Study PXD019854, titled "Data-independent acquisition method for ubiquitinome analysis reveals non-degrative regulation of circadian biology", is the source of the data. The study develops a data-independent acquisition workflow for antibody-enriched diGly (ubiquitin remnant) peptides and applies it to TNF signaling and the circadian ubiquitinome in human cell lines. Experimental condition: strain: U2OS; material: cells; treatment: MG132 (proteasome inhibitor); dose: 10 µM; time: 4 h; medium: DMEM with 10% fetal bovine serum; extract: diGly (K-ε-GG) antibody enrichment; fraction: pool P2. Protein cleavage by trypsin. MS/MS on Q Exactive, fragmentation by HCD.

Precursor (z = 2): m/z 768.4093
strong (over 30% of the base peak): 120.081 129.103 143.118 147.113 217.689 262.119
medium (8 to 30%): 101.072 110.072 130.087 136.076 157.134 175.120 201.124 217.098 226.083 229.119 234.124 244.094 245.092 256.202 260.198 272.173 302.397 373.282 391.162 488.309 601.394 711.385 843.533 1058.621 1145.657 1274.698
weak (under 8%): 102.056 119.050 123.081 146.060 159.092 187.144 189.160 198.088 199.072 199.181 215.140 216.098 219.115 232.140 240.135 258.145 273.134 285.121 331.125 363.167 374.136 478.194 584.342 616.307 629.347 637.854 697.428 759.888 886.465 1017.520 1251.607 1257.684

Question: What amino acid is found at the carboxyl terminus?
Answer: K (lysine).

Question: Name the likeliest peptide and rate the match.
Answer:
  FNESSQK[GG]LDLLK (almost certain)

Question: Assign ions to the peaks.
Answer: 120.081 (imm(F)), 262.119 (b2), 147.113 (y1), 129.103 (y1-H2O), 130.087 (y1-NH3), 245.092 (b2-NH3), 488.309 (y4), 260.198 (y2), 1145.657 (y9), 373.282 (y3), 244.094 (int. NE), 1058.621 (y8), 391.162 (b3), 843.533 (y6), 601.394 (y5), 229.119 (int. LD), 234.124 (a2), 226.083 (int. NE-H2O), 201.124 (int. LD-CO), 1274.698 (y10), 101.072 (imm(Q)), 216.098 (int. SQ), 584.342 (int. K[GG]LDL), 374.136 (b3-NH3), 759.888 (precursor-NH3++), 102.056 (imm(E)), 637.854 (y10++), 331.125 (int. NES), 478.194 (b4), 1257.684 (y10-NH3), 363.167 (a3), 198.088 (int. SQ-H2O)